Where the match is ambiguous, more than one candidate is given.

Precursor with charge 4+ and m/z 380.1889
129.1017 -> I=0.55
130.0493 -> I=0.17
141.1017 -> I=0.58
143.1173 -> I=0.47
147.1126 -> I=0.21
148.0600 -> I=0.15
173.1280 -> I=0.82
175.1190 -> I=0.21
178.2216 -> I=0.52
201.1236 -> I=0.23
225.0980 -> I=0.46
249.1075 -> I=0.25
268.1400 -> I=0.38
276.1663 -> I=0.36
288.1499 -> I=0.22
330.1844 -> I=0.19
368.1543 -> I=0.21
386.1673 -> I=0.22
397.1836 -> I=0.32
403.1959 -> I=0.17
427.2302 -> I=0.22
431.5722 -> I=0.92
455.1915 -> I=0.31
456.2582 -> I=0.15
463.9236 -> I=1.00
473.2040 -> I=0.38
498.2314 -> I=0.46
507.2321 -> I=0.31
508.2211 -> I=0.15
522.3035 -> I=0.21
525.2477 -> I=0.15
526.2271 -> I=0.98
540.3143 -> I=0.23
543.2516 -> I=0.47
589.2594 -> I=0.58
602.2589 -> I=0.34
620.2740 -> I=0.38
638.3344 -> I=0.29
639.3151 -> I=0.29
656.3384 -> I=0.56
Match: QREEIK(gg)FSHTE (prob. 99%)
Calculated mass: 1516.7270 Da
Precursor mass error: -0.3 ppm
Bond coverage: 7 of 10
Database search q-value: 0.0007
Source protein: Lysosomal dipeptide transporter MFSD1 (MFSD1, Q9H3U5)
Precursor neutral mass: 1516.726 Da
Order not fixed by the main ion series: Q1-E4
Fragment ions: 130.0493 = y1-H2O; 148.0600 = y1; 249.1075 = y2; 268.1400 = b2-NH3; 368.1543 = y3-H2O; 386.1673 = y3; 397.1836 = b3-NH3; 455.1915 = y4-H2O; 473.2040 = y4; 525.2477 = b4-H2O; 526.2271 = b4-NH3; 543.2516 = b4; 602.2589 = y5-H2O; 620.2740 = y5; 638.3344 = b5-H2O; 639.3151 = b5-NH3; 656.3384 = b5

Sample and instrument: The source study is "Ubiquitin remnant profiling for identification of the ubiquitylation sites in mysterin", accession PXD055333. The sample derives from Homo sapiens. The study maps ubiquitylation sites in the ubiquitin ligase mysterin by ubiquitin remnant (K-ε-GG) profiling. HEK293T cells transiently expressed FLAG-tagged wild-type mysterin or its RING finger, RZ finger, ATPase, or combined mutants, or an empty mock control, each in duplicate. Recorded for this sample: strain: HEK293T; material: cells; genotype: mysterin RING finger mutant (H4014N) overexpression; extract: K-ε-GG ubiquitin remnant peptide enrichment. The protease here was trypsin. MS instrument: Orbitrap Fusion Lumos | fragmentation: HCD.